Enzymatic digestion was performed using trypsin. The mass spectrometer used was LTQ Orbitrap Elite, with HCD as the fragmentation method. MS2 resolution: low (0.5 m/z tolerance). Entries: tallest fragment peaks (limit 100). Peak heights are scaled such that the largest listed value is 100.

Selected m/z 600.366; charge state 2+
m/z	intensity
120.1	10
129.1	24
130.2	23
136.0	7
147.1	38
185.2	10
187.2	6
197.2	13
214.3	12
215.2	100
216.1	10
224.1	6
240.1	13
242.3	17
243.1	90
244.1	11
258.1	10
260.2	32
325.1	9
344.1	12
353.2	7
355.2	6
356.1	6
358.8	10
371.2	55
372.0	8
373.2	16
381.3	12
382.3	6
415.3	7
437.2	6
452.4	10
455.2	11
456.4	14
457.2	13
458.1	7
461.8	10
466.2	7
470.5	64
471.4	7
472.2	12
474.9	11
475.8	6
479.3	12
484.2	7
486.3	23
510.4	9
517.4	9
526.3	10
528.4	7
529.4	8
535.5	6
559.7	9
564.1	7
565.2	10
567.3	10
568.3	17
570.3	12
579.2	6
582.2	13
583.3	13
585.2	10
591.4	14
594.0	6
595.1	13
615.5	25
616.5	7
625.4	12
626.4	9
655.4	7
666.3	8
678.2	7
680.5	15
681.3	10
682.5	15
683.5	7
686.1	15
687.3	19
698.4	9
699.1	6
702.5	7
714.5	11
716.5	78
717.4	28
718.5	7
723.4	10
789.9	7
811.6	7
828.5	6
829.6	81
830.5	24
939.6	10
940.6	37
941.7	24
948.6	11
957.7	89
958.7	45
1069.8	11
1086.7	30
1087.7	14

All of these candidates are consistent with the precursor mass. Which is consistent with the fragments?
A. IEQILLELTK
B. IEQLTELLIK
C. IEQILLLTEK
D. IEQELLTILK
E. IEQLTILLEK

B; IEQLTELLIK.

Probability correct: 0.99
Ions assigned:
- 147.1: y1 +K
- 260.2: y2 +I
- 373.2: y3 +L
- 486.3: y4 +L
- 615.5: y5 +E
- 716.5: y6 +T
- 358.8: y6^2+
- 829.6: y7 +L
- 415.3: y7^2+
- 957.7: y8 +Q
- 479.3: y8^2+
- 1086.7: y9 +E
- 243.1: b2 +IE
- 371.2: b3 +Q
- 484.2: b4 +L
- 585.2: b5 +T
- 714.5: b6 +E
- 940.6: b8 +LL
- 129.1: y1-H2O
- 242.3: y2-H2O
- 355.2: y3-H2O
- 356.1: y3-NH3
- 698.4: y6-H2O
- 811.6: y7-H2O
- 939.6: y8-H2O
- 353.2: b3-H2O
- 466.2: b4-H2O
- 567.3: b5-H2O
- 568.3: b5-NH3
- 215.2: a2
- 456.4: a4
- 591.4: precursor-H2O^2+
- 372.0: b3 isotope
- 616.5: y5 isotope
- 717.4: y6 isotope
- 830.5: y7 isotope
- 941.7: b8 isotope
- 958.7: y8 isotope
- 1087.7: y9 isotope